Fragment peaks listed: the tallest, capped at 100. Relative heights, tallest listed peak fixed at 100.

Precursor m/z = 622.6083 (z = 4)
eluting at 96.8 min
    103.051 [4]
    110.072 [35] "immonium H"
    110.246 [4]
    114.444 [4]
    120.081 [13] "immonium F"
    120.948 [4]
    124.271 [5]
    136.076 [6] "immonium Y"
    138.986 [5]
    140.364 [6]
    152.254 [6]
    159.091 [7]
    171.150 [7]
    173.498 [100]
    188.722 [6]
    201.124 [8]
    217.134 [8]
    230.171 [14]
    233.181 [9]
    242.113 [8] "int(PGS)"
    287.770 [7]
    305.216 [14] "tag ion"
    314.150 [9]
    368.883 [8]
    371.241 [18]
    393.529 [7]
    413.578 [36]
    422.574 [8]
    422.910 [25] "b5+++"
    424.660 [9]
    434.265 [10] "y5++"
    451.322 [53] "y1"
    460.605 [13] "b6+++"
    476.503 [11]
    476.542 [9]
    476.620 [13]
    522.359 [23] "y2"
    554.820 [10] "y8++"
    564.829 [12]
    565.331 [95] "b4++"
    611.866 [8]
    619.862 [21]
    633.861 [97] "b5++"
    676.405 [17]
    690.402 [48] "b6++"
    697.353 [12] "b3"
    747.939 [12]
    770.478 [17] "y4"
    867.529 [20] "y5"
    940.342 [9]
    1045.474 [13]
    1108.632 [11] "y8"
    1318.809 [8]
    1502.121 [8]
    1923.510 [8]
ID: [TMTpro]-YNDK[TMTpro]HIPGSPFTAK[TMTpro]
Confidence: 99%
Modified residues: a TMTpro tag on the N-terminus, a TMTpro tag on K4 and a TMTpro tag on K14; Elemental formula: C96[13C]21H182N22[15N]6O30; Mass error: -2.5 ppm; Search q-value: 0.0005; From protein: Filamin-B (Flnb, Q80X90); Residues: 1894-1907; Protein's organism: Mus musculus; Observed mass: 2486.404 Da

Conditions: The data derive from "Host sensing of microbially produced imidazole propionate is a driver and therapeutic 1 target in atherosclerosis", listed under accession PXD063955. The biological source of the sample is Mus musculus. The protease here was trypsin. Fragmentation by HCD; spectra measured on Orbitrap Fusion.